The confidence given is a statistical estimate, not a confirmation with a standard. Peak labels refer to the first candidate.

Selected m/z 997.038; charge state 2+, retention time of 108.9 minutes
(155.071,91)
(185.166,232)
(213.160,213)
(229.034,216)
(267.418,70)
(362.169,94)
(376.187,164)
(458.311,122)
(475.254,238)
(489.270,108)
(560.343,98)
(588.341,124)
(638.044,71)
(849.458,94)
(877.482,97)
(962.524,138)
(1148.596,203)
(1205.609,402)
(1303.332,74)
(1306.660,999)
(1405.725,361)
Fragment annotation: y4 at 458.311, y7 at 849.458, y8 at 962.524, y10 at 1148.596, y11 at 1205.609, y12 at 1306.660, y13 at 1405.725, b2 at 213.160, b4 at 475.254, b5 at 588.341, a2 at 185.166, a5 at 560.343, VFD internal at 362.169, FDL internal at 376.187
Sequence: LVFDLVTGGELFEDIVAR
Estimated probability: 99%
PTMs: none; Monoisotopic mass: 1992.0568 Da; Intensity explained: 83%; Bond coverage: 9 of 17; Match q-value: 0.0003; Precursor neutral mass: 1992.061 Da; Order not shown by the fragments: L1-V2, F3-D4, G9-E10, F12-D14, I15-R18

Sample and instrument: The sample material stems from Homo sapiens. Sample details: material: frontal cortex; clinical group: Alzheimer's disease. Digestion: trypsin. The instrument was Orbitrap Eclipse, and the fragmentation method was HCD.